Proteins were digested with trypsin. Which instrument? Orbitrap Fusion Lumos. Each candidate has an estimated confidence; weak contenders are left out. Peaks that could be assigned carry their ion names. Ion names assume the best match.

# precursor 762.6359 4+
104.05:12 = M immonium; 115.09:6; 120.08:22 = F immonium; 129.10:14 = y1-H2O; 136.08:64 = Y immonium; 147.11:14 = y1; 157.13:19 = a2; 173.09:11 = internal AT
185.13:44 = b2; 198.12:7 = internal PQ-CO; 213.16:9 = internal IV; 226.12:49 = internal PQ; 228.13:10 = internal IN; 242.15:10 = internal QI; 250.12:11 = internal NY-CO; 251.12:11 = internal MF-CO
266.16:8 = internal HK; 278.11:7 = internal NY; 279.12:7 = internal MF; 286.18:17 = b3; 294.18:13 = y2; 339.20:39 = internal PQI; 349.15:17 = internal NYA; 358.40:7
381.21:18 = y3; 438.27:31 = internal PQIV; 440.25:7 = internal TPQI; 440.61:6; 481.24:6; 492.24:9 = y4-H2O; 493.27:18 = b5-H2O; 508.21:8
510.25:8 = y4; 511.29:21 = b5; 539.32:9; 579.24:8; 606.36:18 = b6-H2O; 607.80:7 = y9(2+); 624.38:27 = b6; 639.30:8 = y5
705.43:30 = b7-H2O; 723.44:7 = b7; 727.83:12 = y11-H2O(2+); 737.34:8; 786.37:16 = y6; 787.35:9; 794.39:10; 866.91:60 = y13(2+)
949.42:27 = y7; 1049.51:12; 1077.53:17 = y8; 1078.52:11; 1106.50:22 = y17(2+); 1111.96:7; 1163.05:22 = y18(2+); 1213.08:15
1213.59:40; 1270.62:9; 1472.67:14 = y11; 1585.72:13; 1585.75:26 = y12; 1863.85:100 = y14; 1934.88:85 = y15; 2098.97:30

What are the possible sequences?
IATPQIVINYAMFLEEHKYFEESFK
Match confidence: 0.99

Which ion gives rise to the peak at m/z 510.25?
m/z 510.25 is identified as y4, representing the last 4 residues (ESFK), charge 1+.

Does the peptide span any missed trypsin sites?
Yes: after K18 (1 in all).

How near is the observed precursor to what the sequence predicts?
The calculated m/z equals 762.6360; accordingly, the error equals -0.2 ppm.